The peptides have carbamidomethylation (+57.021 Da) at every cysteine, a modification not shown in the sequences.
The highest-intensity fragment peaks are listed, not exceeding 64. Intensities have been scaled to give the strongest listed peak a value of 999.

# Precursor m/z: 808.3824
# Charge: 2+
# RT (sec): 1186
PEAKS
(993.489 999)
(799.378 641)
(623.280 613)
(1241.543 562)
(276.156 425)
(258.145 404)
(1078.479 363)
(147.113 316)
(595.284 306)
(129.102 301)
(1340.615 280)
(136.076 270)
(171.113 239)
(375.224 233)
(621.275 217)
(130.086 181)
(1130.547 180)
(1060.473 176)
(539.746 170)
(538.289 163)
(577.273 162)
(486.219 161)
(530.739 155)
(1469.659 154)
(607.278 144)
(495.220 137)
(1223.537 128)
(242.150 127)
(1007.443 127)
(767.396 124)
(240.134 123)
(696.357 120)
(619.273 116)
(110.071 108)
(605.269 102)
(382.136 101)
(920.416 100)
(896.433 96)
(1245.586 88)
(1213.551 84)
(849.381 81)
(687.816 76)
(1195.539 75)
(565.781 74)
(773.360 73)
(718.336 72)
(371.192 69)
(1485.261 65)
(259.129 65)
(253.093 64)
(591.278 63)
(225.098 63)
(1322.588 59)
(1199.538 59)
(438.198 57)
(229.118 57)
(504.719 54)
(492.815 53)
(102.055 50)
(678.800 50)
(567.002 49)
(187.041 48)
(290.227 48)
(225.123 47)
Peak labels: y1 +K 147.113, y2 +E 276.156, y3 +V 375.224, y4 +Y 538.289, y6 +SA 696.357, y7 +A 767.396, y8 +E 896.433, y9 +P 993.489, y10 +H 1130.547, y10++ 565.781, y11 +D 1245.586, y12++ +E 687.816, b2 +(ac)-AK 242.150, b3 +E 371.192, b4 +D 486.219, b5 +H 623.280, b7 +PE 849.381, b8 +A 920.416, b9 +S 1007.443, b10 +A 1078.479, b10++ 539.746, b11 +Y 1241.543, b11++ 621.275, b12 +V 1340.615, b13 +E 1469.659, y1-H2O 129.102, y1-NH3 130.086, y2-H2O 258.145, y2-NH3 259.129, y12-H2O++ 678.800, b2-NH3 225.123, b5-H2O 605.269, b9-H2O++ 495.220, b10-H2O 1060.473, b10-H2O++ 530.739, b11-H2O 1223.537, a5 595.284, a11 1213.551, precursor-H2O++ 799.378, DH-CO internal 225.098, VE internal 229.118, DH internal 253.093, EDH internal 382.136, PEASAY internal 619.273, imm E 102.055, imm H 110.071, imm Y 136.076
Likeliest peptide: (ac)-AKEDHPEASAYVEK
Assignment confidence: 0.90
Modified residues: acetylation on the N-terminus
Calculated mass: 1614.7526 Da
Precursor mass error: -1.4 ppm
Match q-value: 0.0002
Precursor neutral mass: 1614.750 Da
Order not shown by the fragments: A1-K2

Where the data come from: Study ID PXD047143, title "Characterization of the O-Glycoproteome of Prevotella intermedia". Species sampled: Prevotella intermedia ATCC 25611 = DSM 20706. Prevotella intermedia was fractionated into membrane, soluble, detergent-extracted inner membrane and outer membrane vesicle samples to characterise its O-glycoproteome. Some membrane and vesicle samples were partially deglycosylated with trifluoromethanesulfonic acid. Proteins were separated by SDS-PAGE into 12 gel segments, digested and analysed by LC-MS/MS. The sample: strain: ATCC 25611. Proteins were digested with trypsin. The instrument was Orbitrap Fusion Lumos.